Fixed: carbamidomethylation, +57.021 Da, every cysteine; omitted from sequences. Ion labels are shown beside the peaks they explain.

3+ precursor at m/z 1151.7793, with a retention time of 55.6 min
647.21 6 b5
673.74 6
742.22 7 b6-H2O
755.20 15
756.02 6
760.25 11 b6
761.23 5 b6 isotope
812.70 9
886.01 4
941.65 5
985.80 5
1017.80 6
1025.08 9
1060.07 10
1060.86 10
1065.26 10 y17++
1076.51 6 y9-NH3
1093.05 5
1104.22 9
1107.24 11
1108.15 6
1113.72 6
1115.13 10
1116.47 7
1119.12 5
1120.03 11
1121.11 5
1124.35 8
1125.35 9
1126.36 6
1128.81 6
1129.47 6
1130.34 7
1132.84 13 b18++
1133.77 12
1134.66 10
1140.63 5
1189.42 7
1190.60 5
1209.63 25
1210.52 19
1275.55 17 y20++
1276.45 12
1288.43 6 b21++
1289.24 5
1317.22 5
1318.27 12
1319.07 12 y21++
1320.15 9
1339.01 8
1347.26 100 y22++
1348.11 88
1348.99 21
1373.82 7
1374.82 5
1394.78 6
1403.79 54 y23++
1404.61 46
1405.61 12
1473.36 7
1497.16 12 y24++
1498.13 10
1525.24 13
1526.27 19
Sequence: CDQGWLGSMCECSEEDYRPSQQ(+0.98)EECSPK
Est. probability: 40%
Other candidates: CDQGWLGSMCECSEEDYRPSQQEECSPK via the M+1 peak 30%; CDQGWLGSMCECSEEDYRPSQ(+0.98)QEECSPK 20%

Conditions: Proteolysis: trypsin. Fragmentation was done with CID. Fragment m/z values are accurate only to about 0.5.